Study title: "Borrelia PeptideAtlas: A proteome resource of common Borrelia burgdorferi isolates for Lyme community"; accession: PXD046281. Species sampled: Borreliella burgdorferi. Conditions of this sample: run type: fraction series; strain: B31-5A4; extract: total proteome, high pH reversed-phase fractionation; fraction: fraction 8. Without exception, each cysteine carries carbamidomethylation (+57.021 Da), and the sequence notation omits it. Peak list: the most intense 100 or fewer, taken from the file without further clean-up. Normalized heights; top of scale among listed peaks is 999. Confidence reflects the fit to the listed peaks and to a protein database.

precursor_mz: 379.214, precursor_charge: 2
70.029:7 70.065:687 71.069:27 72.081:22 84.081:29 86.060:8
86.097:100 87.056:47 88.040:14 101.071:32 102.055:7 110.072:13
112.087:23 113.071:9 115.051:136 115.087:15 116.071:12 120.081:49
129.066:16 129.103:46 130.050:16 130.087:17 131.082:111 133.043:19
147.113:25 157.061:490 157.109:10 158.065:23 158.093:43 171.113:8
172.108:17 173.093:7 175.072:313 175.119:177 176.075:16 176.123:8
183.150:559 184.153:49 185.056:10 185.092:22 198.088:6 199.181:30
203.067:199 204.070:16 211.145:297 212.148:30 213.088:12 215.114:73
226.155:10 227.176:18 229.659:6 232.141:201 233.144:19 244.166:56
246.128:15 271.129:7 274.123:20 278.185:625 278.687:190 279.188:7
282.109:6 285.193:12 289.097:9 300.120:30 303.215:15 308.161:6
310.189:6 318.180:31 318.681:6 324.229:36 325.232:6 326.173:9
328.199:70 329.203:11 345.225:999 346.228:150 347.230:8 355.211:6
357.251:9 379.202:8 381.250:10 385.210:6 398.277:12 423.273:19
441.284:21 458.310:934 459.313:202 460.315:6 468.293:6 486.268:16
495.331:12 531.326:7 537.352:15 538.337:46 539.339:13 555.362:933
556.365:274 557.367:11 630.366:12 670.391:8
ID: SN[Deamidated]PLGLR
Probability correct: 0.95
Competing matches: n/a
Mods: deamidation on N2
Monoisotopic mass: 756.4130 Da
Backbone bonds with an ion: 5 of 6
Observed mass: 756.413 Da
Order taken from the database: G5-L6
Marked peaks: 70.065 -> Imm-P | 71.069 -> Imm-P M+1 | 86.097 -> Imm-L/I | 112.087 -> Imm-R-NH3 | 157.109 -> y(1)-H2O | 158.093 -> y(1)-NH3 | 171.113 -> internal-LG | 175.072 -> a(2) | 175.119 -> y(1) | 176.075 -> a(2) M+1 | 176.123 -> y(1) M+1 | 183.150 -> internal-PL-CO | 184.153 -> internal-PL-CO M+1 | 185.056 -> b(2)-H2O | 185.092 -> internal-N[Deamidated]P-CO | 203.067 -> b(2) | 204.070 -> b(2) M+1 | 211.145 -> internal-PL | 212.148 -> internal-PL M+1 | 213.088 -> internal-N[Deamidated]P | 229.659 -> y(4)²⁺ | 278.185 -> y(5)²⁺ | 278.687 -> y(5)²⁺ M+1 | 279.188 -> y(5)²⁺ M+2 | 282.109 -> b(3)-H2O | 300.120 -> b(3) | 326.173 -> internal-N[Deamidated]PL | 328.199 -> y(3)-NH3 | 329.203 -> y(3)-NH3 M+1 | 345.225 -> y(3) | 346.228 -> y(3) M+1 | 347.230 -> y(3) M+2 | 381.250 -> internal-PLGL | 441.284 -> y(4)-NH3 | 458.310 -> y(4) | 459.313 -> y(4) M+1 | 460.315 -> y(4) M+2 | 538.337 -> y(5)-NH3 | 539.339 -> y(5)-NH3 M+1 | 555.362 -> y(5) | 556.365 -> y(5) M+1 | 557.367 -> y(5) M+2 | 670.391 -> y(6)